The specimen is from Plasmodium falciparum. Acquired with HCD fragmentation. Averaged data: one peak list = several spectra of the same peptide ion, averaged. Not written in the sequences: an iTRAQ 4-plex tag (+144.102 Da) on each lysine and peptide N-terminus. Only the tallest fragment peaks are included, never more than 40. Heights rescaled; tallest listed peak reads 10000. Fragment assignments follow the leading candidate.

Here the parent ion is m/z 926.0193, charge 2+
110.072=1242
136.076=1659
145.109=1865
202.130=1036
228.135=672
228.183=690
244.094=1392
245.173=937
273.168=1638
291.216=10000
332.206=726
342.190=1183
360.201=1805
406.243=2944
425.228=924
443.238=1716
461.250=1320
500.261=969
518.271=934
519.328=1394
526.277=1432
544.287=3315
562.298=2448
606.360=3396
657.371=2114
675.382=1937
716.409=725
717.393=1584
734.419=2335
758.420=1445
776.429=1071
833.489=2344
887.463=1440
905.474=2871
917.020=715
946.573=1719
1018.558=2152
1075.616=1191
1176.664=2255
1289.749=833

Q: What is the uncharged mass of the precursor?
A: 1850.024 Da; that is (m/z − 1.00728) times 2.

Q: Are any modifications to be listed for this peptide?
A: No reportable modification.

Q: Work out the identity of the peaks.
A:
291.22	y1
406.24	y2
519.33	y3
606.36	y4
734.42	y5
833.49	y6
946.57	y7
1075.62	y8
1176.66	y9
1289.75	y10
202.13	b1
273.17	b2
360.20	b3
461.25	b4
562.30	b5
675.38	b6
776.43	b7
905.47	b8
1018.56	b9
716.41	y5-H2O
717.39	y5-NH3
342.19	b3-H2O
443.24	b4-H2O
544.29	b5-H2O
657.37	b6-H2O
758.42	b7-H2O
887.46	b8-H2O
245.17	a2
332.21	a3
917.02	parent-H2O++
228.14	internal VQ
145.11	cleaved tag

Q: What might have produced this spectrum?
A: GASTTLTELVQSIDK [99%]